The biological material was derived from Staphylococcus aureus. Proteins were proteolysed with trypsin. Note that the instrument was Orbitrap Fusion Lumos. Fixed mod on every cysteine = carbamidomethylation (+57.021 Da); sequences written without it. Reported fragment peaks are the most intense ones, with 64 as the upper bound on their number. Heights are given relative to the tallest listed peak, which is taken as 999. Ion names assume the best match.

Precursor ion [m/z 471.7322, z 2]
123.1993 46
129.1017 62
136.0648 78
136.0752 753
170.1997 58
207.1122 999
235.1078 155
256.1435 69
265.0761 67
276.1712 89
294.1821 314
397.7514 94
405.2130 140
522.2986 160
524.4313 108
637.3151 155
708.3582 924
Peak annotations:
294.18 → y2 +FK
522.30 → y4 +VE
637.32 → y5 +D
708.36 → y6 +A
235.11 → b2 +AY
129.10 → y1-H2O
276.17 → y2-H2O
405.21 → y3-H2O
207.11 → a2
136.08 → immonium Y
ID: AYADVEFK
P(correct): 0.99
Modifications: none
Chemical formula: C44H63N9O14
Theoretical neutral mass: 941.4494 Da
Matched intensity: 88%
Bonds covered: 4 of 7
Taxon: Staphylococcus aureus